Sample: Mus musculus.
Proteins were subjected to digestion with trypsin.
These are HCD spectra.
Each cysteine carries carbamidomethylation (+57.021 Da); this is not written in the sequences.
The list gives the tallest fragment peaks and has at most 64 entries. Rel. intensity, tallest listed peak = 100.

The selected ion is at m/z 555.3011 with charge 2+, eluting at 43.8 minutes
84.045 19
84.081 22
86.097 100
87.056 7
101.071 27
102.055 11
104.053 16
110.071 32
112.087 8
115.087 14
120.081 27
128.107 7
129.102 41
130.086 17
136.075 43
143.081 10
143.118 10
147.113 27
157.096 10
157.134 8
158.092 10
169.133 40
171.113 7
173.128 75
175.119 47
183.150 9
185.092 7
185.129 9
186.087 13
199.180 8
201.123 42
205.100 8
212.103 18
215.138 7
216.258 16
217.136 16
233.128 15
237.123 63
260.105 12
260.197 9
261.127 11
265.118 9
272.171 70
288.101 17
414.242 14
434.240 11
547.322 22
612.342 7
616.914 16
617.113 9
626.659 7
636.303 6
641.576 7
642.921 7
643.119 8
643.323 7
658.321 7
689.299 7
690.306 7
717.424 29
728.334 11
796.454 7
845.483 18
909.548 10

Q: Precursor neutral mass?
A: With 1.00728 as the proton mass, (m/z − 1.00728) × 2 = 1108.588 Da.

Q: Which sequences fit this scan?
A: TYQGILTASR (firm)

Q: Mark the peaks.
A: 86.097 (Imm-L/I), 237.123 (a2), 175.119 (y1), 136.075 (Imm-Y), 717.424 (y7), 101.071 (Imm-Q), 547.322 (y5), 84.045 (Imm-Q-NH3), 845.483 (y8), 414.242 (y8-H2O^2+), 434.240 (y4), 158.092 (y1-NH3), 265.118 (b2), 112.087 (Imm-R-NH3)

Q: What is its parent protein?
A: Protein phosphatase Slingshot homolog 3 (Ssh3, Q8K330), residues 459 to 468.

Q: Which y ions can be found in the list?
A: y1, y4, y5, y7 and y8.

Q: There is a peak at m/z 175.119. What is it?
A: Peak m/z 175.119 -> y1: the last residue (R), charge 1+.